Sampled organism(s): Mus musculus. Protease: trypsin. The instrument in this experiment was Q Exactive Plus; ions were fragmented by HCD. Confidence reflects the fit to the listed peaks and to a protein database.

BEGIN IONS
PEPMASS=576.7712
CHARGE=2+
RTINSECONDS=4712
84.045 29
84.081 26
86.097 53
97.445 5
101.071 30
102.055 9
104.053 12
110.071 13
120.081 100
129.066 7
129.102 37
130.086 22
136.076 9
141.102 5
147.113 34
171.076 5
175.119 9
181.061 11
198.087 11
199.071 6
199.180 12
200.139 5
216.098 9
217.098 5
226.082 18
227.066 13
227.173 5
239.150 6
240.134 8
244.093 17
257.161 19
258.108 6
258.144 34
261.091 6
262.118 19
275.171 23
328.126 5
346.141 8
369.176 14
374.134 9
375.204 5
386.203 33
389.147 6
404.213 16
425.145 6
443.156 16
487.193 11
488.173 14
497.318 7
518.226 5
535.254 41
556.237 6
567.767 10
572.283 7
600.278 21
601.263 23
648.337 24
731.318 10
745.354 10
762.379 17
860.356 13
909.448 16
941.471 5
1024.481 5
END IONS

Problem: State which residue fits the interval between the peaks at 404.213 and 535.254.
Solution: Subtraction gives 131.041, which matches the residue mass of methionine (M) (131.040).

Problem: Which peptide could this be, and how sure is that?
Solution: QDFNLMEQK (0.99)

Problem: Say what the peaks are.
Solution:
147.11 → y1
275.17 → y2
404.21 → y3
535.25 → y4
648.34 → y5
762.38 → y6
909.45 → y7
1024.48 → y8
244.09 → b2
129.10 → y1-H2O
130.09 → y1-NH3
257.16 → y2-H2O
258.14 → y2-NH3
386.20 → y3-H2O
518.23 → y4-NH3
745.35 → y6-NH3
226.08 → b2-H2O
227.07 → b2-NH3
374.13 → b3-NH3
487.19 → b4-H2O
488.17 → b4-NH3
600.28 → b5-H2O
601.26 → b5-NH3
731.32 → b6-H2O
860.36 → b7-H2O
101.07 → a1
216.10 → a2
567.77 → precursor-H2O 2+
258.11 → internal-EQ
261.09 → internal-ME
262.12 → internal-FN
375.20 → internal-FNL
389.15 → internal-MEQ
84.05 → immonium E-H2O
84.08 → immonium K-NH3
86.10 → immonium L/I
102.06 → immonium E
104.05 → immonium M
120.08 → immonium F

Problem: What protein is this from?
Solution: Beta-adducin (Add2, Q9QYB8), residues 43 to 51.

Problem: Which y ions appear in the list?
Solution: y1, y2, y3, y4, y5, y6, y7 and y8.

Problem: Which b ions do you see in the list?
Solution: b2.